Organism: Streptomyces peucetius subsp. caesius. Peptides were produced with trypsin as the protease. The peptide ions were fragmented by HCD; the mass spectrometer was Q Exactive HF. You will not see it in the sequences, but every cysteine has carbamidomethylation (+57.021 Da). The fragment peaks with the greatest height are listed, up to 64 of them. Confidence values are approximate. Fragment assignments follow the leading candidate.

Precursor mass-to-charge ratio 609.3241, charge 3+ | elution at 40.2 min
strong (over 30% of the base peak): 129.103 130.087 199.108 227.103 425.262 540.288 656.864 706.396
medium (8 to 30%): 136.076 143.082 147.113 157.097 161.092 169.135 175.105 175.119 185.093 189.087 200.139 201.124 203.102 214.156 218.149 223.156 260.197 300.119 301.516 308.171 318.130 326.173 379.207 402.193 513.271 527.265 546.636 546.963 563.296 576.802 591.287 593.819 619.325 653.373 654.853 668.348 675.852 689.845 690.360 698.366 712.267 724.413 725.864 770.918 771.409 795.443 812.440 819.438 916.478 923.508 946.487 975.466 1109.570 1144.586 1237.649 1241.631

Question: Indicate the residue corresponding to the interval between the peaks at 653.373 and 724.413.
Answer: The match is alanine (A): gap 71.040, residue mass 71.037.

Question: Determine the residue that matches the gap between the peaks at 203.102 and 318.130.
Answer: Gap: 115.028 | Match: aspartate (D) | Residue mass: 115.027

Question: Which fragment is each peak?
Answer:
a2: 175.11
y1: 175.12
b2-H2O: 185.09
b2: 203.10
b3-H2O: 300.12
b3: 318.13
y3: 425.26
y4: 540.29
y5: 653.37
y12²⁺: 654.85
y13²⁺: 698.37
y6-H2O: 706.40
y6: 724.41
y7: 795.44
y8: 923.51
y10: 1109.57
y11: 1237.65

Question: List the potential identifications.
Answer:
1) TTDLSAKDAQAAIDHLR (confidence 90%)

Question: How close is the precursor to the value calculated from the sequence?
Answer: The calculated m/z comes out at 609.3183, for an error of +9.6 ppm.

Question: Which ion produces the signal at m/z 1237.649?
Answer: What appears at m/z 1237.649 is y11, namely the last 11 residues (KDAQAAIDHLR), charge 1+.